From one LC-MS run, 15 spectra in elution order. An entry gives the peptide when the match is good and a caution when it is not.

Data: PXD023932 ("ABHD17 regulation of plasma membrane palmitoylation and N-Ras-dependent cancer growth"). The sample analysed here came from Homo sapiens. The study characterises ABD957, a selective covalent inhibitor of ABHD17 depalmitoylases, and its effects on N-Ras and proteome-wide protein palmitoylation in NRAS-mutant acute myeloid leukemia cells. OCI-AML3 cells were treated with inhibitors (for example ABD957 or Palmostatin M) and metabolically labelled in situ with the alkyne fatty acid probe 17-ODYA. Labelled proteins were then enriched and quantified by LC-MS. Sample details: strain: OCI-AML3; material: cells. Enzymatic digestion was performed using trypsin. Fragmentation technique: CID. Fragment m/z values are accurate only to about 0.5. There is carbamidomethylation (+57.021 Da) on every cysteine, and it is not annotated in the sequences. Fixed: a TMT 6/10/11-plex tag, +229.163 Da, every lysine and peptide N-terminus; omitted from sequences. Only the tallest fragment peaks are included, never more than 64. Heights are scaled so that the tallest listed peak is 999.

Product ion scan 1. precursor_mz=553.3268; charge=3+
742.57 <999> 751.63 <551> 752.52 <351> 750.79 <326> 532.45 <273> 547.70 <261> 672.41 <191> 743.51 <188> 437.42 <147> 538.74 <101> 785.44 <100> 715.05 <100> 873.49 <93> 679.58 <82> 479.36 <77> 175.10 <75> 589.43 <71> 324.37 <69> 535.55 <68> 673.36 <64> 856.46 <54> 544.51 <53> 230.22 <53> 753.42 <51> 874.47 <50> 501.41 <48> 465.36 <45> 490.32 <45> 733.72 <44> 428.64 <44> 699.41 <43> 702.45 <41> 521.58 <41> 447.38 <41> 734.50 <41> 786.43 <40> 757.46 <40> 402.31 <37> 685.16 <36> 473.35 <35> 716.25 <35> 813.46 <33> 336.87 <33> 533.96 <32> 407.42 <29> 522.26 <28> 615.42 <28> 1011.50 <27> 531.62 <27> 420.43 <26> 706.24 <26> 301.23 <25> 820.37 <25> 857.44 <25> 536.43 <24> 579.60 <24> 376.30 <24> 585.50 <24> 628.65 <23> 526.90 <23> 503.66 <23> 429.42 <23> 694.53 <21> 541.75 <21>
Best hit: ATVNGLPEKDR (prob. 0.99)
Precursor mass error: +1.3 ppm; Explained intensity: 41%; Taxon: Homo sapiens; Neutral mass: 1656.959 Da; Stretches of unproven order: P7-E8, K9-D10
Explained peaks: 175.10 is y1+ | 873.49 is y5+ | 437.42 is y5++ | 522.26 is y7++ | 679.58 is y10++ | 301.23 is b1+ | 402.31 is b2+ | 501.41 is b3+ | 615.42 is b4+ | 672.41 is b5+ | 785.44 is b6+ | 1011.50 is b8+ | 742.57 is b10++ | 473.35 is a3+ | 547.70 is precursor-H2O+++ | 673.36 is b5+ isotope | 786.43 is b6+ isotope | 874.47 is y5+ isotope

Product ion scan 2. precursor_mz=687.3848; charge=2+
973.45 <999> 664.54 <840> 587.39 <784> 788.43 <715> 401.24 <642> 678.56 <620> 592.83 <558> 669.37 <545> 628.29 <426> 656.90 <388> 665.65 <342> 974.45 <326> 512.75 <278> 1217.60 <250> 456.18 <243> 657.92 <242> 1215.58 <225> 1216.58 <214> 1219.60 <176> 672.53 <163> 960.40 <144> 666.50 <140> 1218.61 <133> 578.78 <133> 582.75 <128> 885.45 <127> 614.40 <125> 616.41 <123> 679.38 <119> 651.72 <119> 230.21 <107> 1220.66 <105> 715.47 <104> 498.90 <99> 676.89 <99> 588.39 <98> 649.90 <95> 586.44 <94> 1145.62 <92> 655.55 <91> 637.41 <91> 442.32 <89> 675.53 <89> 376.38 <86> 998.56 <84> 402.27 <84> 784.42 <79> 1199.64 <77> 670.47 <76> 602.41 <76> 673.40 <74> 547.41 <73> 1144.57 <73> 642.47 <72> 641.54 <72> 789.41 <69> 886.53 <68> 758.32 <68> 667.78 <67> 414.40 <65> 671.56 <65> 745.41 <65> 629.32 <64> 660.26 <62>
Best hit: ELDISNNAIR (prob. 0.40)
Neutral mass: 1372.755 Da
Explained peaks: 1199.64 is b9+ | 456.18 is y4-NH3+ | 885.45 is y8-NH3+ | 672.53 is a4+ | 587.39 is y5+ or b3+ | 998.56 is b7-NH3+ or y9-NH3+ | 678.56 is precursor-H2O++ | 886.53 is y8-NH3+ isotope

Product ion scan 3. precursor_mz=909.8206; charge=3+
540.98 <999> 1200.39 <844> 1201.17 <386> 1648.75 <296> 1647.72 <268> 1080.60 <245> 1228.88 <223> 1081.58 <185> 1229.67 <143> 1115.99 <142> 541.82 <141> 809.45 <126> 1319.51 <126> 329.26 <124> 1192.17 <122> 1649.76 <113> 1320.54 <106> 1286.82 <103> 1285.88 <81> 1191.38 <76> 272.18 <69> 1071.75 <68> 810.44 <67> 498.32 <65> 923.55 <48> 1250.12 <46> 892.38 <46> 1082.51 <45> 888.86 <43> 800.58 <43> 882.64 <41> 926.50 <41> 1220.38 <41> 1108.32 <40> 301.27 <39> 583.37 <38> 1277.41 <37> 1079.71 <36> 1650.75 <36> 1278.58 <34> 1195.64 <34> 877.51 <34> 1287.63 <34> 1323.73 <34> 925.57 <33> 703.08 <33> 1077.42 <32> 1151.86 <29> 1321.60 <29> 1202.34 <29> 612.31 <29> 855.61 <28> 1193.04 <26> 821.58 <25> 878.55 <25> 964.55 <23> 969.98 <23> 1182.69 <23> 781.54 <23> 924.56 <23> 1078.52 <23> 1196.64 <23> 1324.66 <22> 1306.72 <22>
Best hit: VPSGGYSSINNVQDPQKPEPR (prob. 0.99)
Precursor mass error: +0.2 ppm; Explained intensity: 61%; Taxon: Homo sapiens; Neutral mass: 2726.440 Da; Stretches of unproven order: G5-Y6, I9-V12, P15-Q16, P18-E19, P20-R21
Explained peaks: 272.18 is y2+ | 498.32 is y4+ | 855.61 is y5+ | 1080.60 is y7+ | 540.98 is y7++ | 1195.64 is y8+ | 1323.73 is y9+ | 882.64 is y13++ | 926.50 is y14++ | 969.98 is y15++ | 1079.71 is y17++ | 1108.32 is y18++ | 1151.86 is y19++ | 1200.39 is y20++ | 329.26 is b1+ | 877.51 is b7+ | 964.55 is b8+ | 1647.72 is b14+ | 1115.99 is b17++ | 1228.88 is b19++ | 1306.72 is y9-NH3+ | 301.27 is a1+ | 1081.58 is y7+ isotope | 1196.64 is y8+ isotope | 1324.66 is y9+ isotope | 1648.75 is b14+ isotope

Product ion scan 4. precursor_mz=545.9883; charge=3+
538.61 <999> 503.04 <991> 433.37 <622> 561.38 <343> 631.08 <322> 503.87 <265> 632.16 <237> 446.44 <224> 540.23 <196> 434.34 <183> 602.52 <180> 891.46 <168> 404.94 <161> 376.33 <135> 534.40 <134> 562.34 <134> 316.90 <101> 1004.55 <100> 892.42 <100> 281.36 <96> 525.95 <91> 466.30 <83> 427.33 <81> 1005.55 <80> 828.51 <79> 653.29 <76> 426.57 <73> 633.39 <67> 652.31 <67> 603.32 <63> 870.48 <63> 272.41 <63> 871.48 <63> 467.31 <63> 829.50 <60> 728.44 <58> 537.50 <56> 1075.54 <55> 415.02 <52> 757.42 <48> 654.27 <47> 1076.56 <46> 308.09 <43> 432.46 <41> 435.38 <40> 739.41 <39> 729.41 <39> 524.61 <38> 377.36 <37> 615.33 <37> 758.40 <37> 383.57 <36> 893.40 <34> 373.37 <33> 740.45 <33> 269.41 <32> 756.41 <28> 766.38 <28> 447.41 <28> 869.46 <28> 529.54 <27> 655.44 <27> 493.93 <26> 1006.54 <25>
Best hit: QLQEYLAQGK (prob. 0.99)
Precursor mass error: +2.0 ppm; Explained intensity: 67%; Taxon: Homo sapiens; Neutral mass: 1634.943 Da; Stretches of unproven order: Q1-E4
Explained peaks: 376.33 is y1+ | 433.37 is y2+ | 561.38 is y3+ | 281.36 is y3++ | 316.90 is y4++ | 373.37 is y5++ | 728.44 is b4+ | 891.46 is b5+ | 446.44 is b5++ | 1004.55 is b6+ | 503.04 is b6++ | 1075.54 is b7+ | 538.61 is b7++ | 602.52 is b8++ | 631.08 is b9++ | 615.33 is y4-NH3+ | 540.23 is precursor-H2O+++ | 377.36 is y1+ isotope | 434.34 is y2+ isotope | 562.34 is y3+ isotope | 892.42 is b5+ isotope | 1005.55 is b6+ isotope | 1076.56 is b7+ isotope

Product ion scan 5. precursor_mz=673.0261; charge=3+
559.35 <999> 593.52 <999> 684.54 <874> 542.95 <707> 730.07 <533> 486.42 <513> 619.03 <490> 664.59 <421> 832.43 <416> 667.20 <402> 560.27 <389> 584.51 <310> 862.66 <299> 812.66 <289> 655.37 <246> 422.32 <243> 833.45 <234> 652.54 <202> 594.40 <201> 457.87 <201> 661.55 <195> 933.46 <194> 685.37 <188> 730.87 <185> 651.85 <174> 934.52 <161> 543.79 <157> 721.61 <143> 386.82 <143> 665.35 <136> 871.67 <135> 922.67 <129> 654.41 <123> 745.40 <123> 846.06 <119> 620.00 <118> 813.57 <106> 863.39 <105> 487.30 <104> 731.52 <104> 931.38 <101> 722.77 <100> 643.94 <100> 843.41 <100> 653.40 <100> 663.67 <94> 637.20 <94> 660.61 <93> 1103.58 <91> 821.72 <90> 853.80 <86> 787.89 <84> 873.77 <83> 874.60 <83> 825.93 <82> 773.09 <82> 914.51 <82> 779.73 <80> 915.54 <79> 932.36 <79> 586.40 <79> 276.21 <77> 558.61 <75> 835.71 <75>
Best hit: SPAESAAAGLTCLPSVTR (prob. 0.90)
Precursor mass error: +2.6 ppm; Explained intensity: 53%; Taxon: Homo sapiens; Neutral mass: 2016.056 Da; Stretches of unproven order: S1-A7, C12-L13, P14-V16, T17-R18
Explained peaks: 276.21 is y2+ | 559.35 is y5+ | 832.43 is y7+ | 933.46 is y8+ | 1103.58 is y10+ | 843.41 is b7+ | 914.51 is b8+ | 486.42 is b9++ | 542.95 is b10++ | 593.52 is b11++ | 730.07 is b13++ | 871.67 is b16++ | 654.41 is y6-H2O+ | 655.37 is y6-NH3+ | 584.51 is b11-H2O++ | 664.59 is b12-H2O++ | 862.66 is b16-H2O++ | 586.40 is a4+ | 667.20 is precursor-H2O+++ | 560.27 is y5+ isotope | 833.45 is y7+ isotope

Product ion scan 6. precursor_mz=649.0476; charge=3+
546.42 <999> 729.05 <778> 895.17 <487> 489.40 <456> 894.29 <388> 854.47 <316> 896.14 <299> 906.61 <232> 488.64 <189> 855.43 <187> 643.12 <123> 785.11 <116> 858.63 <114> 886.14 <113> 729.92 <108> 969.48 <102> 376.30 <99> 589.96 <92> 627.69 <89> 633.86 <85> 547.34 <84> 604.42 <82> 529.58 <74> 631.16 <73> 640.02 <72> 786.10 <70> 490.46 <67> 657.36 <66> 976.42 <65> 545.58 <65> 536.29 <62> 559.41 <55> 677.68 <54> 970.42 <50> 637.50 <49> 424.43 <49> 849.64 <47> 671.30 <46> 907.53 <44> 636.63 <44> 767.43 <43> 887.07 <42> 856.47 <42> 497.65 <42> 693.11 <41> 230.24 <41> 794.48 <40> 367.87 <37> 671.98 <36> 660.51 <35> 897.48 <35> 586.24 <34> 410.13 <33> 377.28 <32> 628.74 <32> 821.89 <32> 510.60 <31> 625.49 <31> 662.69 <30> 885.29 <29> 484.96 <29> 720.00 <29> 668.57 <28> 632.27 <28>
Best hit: FKLEDSYDLK (prob. 0.99)
Precursor mass error: +1.7 ppm; Explained intensity: 47%; Taxon: Homo sapiens; Neutral mass: 1944.121 Da; Stretches of unproven order: K2-E4
Explained peaks: 376.30 is y1+ | 489.40 is y2+ | 604.42 is y3+ | 767.43 is y4+ | 854.47 is y5+ | 969.48 is y6+ | 785.11 is y9++ | 546.42 is b5++ | 589.96 is b6++ | 729.05 is b8++ | 643.12 is precursor-H2O+++ | 490.46 is y2+ isotope | 855.43 is y5+ isotope | 970.42 is y6+ isotope

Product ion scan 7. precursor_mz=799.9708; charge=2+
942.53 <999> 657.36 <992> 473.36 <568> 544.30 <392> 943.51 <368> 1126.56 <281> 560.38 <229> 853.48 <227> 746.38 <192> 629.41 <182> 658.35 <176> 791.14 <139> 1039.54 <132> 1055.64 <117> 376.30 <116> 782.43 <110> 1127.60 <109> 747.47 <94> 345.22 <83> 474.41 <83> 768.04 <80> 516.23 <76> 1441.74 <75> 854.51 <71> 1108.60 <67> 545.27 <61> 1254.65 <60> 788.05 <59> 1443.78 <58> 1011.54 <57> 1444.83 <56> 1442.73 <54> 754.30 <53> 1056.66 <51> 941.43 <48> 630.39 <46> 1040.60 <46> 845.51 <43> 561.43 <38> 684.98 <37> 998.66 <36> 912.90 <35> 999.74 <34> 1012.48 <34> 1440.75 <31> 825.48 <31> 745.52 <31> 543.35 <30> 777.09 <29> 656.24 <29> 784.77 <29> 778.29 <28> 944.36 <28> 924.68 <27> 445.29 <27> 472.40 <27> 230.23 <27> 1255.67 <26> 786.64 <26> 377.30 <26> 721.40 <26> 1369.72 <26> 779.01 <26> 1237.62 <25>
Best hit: DQALPVWSPK (prob. 0.99)
Precursor mass error: +2.3 ppm; Explained intensity: 84%; Taxon: Homo sapiens; Neutral mass: 1597.927 Da; Stretches of unproven order: Q2-A3
Explained peaks: 376.30 is y1+ | 473.36 is y2+ | 560.38 is y3+ | 746.38 is y4+ | 845.51 is y5+ | 942.53 is y6+ | 1055.64 is y7+ | 1254.65 is y9+ | 345.22 is b1+ | 544.30 is b3+ | 657.36 is b4+ | 754.30 is b5+ | 853.48 is b6+ | 1039.54 is b7+ | 1126.56 is b8+ | 543.35 is y3-NH3+ | 924.68 is y6-H2O+ | 1237.62 is y9-NH3+ | 445.29 is a2+ | 516.23 is a3+ | 629.41 is a4+ | 825.48 is a6+ | 1011.54 is a7+ | 791.14 is precursor-H2O++ | 377.30 is y1+ isotope | 474.41 is y2+ isotope | 545.27 is b3+ isotope | 561.43 is y3+ isotope | 658.35 is b4+ isotope | 747.47 is y4+ isotope | 854.51 is b6+ isotope | 943.51 is y6+ isotope | 1040.60 is b7+ isotope | 1056.66 is y7+ isotope | 1127.60 is b8+ isotope | 1255.67 is y9+ isotope

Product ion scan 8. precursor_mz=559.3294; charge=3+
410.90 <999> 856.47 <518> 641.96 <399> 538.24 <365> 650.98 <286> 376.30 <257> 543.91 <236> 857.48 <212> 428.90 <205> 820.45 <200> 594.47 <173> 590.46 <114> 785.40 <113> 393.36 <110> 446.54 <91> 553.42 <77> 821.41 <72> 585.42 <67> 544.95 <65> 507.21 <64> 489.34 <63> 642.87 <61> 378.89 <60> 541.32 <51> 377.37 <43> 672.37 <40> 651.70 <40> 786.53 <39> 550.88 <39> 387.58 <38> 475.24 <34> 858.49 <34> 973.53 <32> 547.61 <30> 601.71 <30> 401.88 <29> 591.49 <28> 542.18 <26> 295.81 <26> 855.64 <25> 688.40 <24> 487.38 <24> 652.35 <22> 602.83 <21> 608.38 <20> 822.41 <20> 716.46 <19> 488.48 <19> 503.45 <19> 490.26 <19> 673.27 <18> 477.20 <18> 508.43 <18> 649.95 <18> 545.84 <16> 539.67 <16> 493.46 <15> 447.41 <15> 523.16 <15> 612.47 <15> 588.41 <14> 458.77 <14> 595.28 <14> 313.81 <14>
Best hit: VTEEPMGITLK (prob. 0.90)
Precursor mass error: +1.9 ppm; Explained intensity: 36%; Taxon: Homo sapiens; Neutral mass: 1674.966 Da; Stretches of unproven order: V1-E4, M6-G7
Explained peaks: 376.30 is y1+ | 489.34 is y2+ | 590.46 is y3+ | 446.54 is y6++ | 688.40 is b4+ | 785.40 is b5+ | 393.36 is b5++ | 973.53 is b7+ | 487.38 is b7++ | 543.91 is b8++ | 594.47 is b9++ | 650.98 is b10++ | 541.32 is b3-H2O+ | 641.96 is b10-H2O++ | 377.37 is y1+ isotope | 490.26 is y2+ isotope | 591.49 is y3+ isotope | 786.53 is b5+ isotope

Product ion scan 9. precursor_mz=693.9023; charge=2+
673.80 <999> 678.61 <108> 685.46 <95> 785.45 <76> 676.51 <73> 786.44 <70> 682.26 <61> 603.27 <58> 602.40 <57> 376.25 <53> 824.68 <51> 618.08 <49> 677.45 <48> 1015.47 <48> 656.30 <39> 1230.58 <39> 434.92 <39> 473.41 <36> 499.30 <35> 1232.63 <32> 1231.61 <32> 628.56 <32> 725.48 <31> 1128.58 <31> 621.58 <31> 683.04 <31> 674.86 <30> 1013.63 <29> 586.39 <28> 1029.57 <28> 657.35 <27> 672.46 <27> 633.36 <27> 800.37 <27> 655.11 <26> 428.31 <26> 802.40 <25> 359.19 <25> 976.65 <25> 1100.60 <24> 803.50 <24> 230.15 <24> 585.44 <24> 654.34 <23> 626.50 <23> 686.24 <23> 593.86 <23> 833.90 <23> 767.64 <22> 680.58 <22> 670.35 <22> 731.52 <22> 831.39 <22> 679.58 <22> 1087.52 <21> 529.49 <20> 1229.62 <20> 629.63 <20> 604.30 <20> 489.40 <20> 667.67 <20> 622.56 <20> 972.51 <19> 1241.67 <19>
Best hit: ELLAEWQLR (prob. 0.90)
Precursor mass error: +2.2 ppm; Explained intensity: 5%; Taxon: Homo sapiens; Neutral mass: 1385.790 Da; Stretches of unproven order: W6-R9
Explained peaks: 602.40 is y4+ | 731.52 is y5+ | 802.40 is y6+ | 359.19 is b1+ | 656.30 is b4+

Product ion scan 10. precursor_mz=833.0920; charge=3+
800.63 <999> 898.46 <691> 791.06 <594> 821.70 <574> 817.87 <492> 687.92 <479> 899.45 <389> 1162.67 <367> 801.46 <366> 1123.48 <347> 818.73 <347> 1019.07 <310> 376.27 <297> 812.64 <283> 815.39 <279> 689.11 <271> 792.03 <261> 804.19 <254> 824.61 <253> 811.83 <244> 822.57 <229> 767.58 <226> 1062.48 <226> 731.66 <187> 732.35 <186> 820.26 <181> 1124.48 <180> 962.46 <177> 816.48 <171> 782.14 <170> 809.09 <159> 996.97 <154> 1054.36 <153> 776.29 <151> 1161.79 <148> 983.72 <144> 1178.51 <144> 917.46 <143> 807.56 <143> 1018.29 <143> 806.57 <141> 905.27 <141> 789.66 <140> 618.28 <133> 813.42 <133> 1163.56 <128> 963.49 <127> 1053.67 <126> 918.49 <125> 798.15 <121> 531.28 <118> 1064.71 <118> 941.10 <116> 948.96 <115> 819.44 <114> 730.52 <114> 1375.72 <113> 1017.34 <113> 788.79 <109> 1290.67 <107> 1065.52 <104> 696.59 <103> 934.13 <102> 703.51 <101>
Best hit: TYFGAEPQPVNFVEASDQIR (prob. 0.90)
Precursor mass error: +2.2 ppm; Explained intensity: 30%; Taxon: Homo sapiens; Neutral mass: 2496.254 Da; Stretches of unproven order: T1-E6, P7-Q8, P9-V10, N11-F12, V13-E14, D17-R20
Explained peaks: 531.28 is y4+ | 618.28 is y5+ | 917.46 is y8+ | 1178.51 is y10+ | 687.92 is y12++ | 800.63 is y14++ | 898.46 is b6+ | 1123.48 is b8+ | 791.06 is b12++ | 905.27 is b14++ | 899.45 is b6+ isotope | 1124.48 is b8+ isotope

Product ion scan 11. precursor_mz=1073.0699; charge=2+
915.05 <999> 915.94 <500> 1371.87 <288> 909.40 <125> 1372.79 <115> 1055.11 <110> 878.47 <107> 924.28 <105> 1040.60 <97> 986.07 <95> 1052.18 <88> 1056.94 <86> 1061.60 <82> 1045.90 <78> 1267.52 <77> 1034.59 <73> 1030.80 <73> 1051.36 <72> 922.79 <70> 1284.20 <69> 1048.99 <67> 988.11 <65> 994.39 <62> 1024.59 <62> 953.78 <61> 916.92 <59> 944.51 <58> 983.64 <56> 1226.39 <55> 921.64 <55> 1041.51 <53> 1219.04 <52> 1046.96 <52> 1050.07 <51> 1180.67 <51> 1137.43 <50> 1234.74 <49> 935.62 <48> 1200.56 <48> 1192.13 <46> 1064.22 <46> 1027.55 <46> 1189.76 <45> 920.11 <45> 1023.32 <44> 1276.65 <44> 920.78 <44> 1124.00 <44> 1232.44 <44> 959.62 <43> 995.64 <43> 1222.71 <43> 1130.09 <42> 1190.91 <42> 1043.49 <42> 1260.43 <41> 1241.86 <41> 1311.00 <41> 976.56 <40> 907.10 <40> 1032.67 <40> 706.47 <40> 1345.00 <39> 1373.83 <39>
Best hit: LSIYGDLEFMNEQK (prob. 0.60)
Neutral mass: 2144.125 Da
Explained peaks: 706.47 is b4+ | 878.47 is b6+ or y5+

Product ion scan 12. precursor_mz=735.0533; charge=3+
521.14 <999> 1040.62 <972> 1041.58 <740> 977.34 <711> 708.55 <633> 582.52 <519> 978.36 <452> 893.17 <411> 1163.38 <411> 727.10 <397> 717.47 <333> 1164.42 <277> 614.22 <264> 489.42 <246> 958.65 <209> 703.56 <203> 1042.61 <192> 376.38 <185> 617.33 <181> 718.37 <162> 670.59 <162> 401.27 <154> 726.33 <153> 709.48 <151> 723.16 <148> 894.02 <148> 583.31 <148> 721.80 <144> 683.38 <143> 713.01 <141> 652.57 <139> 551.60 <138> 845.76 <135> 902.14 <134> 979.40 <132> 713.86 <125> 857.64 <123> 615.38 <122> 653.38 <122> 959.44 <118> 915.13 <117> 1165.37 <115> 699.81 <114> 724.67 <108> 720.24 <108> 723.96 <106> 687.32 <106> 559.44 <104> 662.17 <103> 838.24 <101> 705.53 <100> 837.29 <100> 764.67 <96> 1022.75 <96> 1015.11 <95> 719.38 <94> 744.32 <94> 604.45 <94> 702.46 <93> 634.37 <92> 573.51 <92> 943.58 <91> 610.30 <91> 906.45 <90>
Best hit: NSACEDAWPSLQTLILR (prob. 0.90)
Precursor mass error: +3.4 ppm; Explained intensity: 48%; Taxon: Homo sapiens; Neutral mass: 2202.138 Da; Stretches of unproven order: N1-C4, E5-D6, S10-L14
Explained peaks: 401.27 is y3+ | 943.58 is y8+ | 1040.62 is y9+ | 521.14 is y9++ | 614.22 is y10++ | 662.17 is b4+ | 906.45 is b6+ | 977.34 is b7+ | 1163.38 is b8+ | 582.52 is b8++ | 902.14 is b14++ | 958.65 is b15++ | 1015.11 is b16++ | 893.17 is b14-H2O++ | 978.36 is b7+ isotope | 1041.58 is y9+ isotope | 1164.42 is b8+ isotope

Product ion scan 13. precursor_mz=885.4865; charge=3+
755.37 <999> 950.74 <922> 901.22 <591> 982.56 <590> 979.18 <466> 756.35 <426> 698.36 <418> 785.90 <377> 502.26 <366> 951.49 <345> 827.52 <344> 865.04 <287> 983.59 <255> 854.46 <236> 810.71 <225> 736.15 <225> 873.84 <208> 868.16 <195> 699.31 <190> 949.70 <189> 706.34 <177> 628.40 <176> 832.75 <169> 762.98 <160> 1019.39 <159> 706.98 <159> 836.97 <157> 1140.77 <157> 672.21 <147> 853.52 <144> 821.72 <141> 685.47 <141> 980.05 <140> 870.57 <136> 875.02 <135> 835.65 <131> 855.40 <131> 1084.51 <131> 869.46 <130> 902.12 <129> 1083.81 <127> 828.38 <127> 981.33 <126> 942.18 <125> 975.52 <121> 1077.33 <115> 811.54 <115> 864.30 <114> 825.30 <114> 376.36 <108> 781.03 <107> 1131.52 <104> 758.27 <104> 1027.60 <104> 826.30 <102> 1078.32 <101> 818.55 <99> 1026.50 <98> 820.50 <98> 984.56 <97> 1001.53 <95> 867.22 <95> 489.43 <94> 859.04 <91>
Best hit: ALTLGPAEPFQGLEFVGPVPTER (prob. 0.90)
Precursor mass error: +2.2 ppm; Explained intensity: 53%; Taxon: Homo sapiens; Neutral mass: 2653.438 Da; Stretches of unproven order: A1-L4, P6-A7, P9-L13, P20-R23
Explained peaks: 502.26 is y4+ | 698.36 is y6+ | 755.37 is y7+ | 854.46 is y8+ | 1001.53 is y9+ | 836.97 is y15++ | 628.40 is b4+ | 685.47 is b5+ | 853.52 is b7+ | 982.56 is b8+ | 762.98 is b13++ | 827.52 is b14++ | 901.22 is b15++ | 950.74 is b16++ | 979.18 is b17++ | 1027.60 is b18++ | 1077.33 is b19++ | 818.55 is b14-H2O++ | 699.31 is y6+ isotope | 756.35 is y7+ isotope | 855.40 is y8+ isotope | 983.59 is b8+ isotope

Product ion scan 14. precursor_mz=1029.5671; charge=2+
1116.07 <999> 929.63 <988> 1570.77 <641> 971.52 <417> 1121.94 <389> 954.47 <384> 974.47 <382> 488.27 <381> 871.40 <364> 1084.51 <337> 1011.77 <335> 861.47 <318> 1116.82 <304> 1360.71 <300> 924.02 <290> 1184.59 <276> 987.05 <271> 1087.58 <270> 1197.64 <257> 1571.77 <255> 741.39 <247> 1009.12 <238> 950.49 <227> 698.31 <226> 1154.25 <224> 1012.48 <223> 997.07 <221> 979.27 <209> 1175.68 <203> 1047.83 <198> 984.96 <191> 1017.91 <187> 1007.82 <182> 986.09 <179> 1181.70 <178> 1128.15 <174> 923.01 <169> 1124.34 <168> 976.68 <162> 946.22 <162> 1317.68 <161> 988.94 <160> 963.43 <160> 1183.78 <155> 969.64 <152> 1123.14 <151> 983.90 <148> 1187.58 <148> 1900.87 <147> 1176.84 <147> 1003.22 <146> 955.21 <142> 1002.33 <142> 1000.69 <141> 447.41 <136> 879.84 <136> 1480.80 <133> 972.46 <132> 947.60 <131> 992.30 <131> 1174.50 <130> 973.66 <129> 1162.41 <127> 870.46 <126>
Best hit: EEPIYIITEYMAK (prob. 0.99)
Precursor mass error: +1.7 ppm; Explained intensity: 33%; Taxon: Homo sapiens; Neutral mass: 2057.120 Da; Stretches of unproven order: E1-E2, P3-I4, A12-K13
Explained peaks: 447.41 is y2+ | 741.39 is y4+ | 870.46 is y5+ | 971.52 is y6+ | 1084.51 is y7+ | 1197.64 is y8+ | 1360.71 is y9+ | 1570.77 is y11+ | 488.27 is b2+ | 698.31 is b4+ | 861.47 is b5+ | 974.47 is b6+ | 1087.58 is b7+ | 1317.68 is b9+ | 1480.80 is b10+ | 954.47 is y6-NH3+ | 972.46 is y6+ isotope | 1571.77 is y11+ isotope

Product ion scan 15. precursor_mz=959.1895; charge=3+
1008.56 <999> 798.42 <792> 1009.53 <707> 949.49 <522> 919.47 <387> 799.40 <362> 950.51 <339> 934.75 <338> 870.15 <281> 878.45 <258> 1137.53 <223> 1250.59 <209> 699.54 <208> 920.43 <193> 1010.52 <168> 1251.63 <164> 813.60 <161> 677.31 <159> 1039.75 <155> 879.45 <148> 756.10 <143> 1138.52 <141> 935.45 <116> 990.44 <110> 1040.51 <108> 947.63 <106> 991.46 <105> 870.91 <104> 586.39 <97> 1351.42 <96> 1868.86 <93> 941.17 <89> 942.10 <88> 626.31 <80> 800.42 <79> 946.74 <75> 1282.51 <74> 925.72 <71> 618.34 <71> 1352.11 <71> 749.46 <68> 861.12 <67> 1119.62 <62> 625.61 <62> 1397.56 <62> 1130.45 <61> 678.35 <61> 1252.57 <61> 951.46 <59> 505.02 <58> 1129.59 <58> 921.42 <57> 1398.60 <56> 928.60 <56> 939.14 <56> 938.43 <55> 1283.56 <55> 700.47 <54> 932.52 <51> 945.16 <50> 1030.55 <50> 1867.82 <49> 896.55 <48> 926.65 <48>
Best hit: VASVYEAPGFFLDLEPIPGALDAVR (prob. 0.90)
Precursor mass error: +3.3 ppm; Explained intensity: 67%; Taxon: Homo sapiens; Neutral mass: 2874.547 Da; Stretches of unproven order: V1-V4, P8-F11, D13-L14, P16-I17, P18-V24
Explained peaks: 798.42 is y8+ | 1008.56 is y10+ | 1137.53 is y11+ | 586.39 is b4+ | 749.46 is b5+ | 878.45 is b6+ | 949.49 is b7+ | 1397.56 is b11+ | 699.54 is b11++ | 756.10 is b12++ | 870.15 is b14++ | 1867.82 is b15+ | 934.75 is b15++ | 1039.75 is b17++ | 1351.42 is b24++ | 1119.62 is y11-H2O+ | 861.12 is b14-H2O++ | 1030.55 is b17-H2O++ | 626.31 is y6-H2O+ or y12++ | 813.60 is y15++ or b13++ | 990.44 is y19-H2O++ or y10-H2O+ | 1250.59 is b10+ or y12+ | 799.40 is y8+ isotope | 879.45 is b6+ isotope | 950.51 is b7+ isotope | 1009.53 is y10+ isotope | 1138.52 is y11+ isotope | 1398.60 is b11+ isotope